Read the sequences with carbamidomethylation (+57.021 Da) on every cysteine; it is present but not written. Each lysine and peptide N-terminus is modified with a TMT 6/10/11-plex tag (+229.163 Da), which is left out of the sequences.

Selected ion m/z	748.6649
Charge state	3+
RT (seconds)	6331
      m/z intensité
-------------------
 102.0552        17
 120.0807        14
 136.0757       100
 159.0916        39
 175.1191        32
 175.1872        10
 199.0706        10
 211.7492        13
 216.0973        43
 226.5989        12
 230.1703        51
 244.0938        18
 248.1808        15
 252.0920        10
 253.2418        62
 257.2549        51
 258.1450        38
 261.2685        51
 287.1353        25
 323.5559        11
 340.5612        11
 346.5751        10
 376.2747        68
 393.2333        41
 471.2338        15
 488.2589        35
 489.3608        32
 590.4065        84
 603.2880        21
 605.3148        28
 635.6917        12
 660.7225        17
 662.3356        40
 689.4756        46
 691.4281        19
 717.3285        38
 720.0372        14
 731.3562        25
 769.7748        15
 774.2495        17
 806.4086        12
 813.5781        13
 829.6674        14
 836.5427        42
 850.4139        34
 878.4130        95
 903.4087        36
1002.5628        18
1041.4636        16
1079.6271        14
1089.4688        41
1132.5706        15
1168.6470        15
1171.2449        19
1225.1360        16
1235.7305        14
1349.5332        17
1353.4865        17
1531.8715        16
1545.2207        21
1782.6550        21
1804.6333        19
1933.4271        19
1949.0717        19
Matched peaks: 175.1191 [y1+], 488.2589 [y4+], 603.2880 [y5+], 717.3285 [y6+], 903.4087 [y7+], 1089.4688 [y9+], 393.2333 [b1+], 605.3148 [b3+], 662.3356 [b4+], 878.4130 [b6+], 471.2338 [y4-NH3+], 731.3562 [b5-H2O+], 850.4139 [a6+], 102.0552 [immonium E], 136.0757 [immonium Y], 159.0916 [immonium W], 230.1703 [tag ion]
Assignment: YPDGSEYNGEWNDQGQR
Confidence: almost certain
Other candidates: none
Mods: only the fixed ones
Mass error: +0.5 ppm
Bond coverage: 10 of 16
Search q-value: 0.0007
Measured neutral mass: 2242.973 Da
Order not shown by the fragments: P2-D3, S5-E6, Y7-N8, G9-E10, Q14-Q16

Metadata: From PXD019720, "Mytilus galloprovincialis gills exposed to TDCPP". The sample analysed here came from Mytilus galloprovincialis. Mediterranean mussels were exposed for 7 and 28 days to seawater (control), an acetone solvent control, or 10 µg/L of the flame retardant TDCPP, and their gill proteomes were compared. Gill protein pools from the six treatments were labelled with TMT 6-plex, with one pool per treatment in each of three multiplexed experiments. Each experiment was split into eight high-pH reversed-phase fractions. Sample conditions: run type: fraction series; material: gills; mixed conditions: control, solvent control (acetone) and TDCPP 10 µg/L at 7 and 28 days; extract: high pH reversed-phase peptide fraction; fraction: fraction 1. Protease for the digest: trypsin. The experiment used LTQ Orbitrap Elite as its mass spectrometer.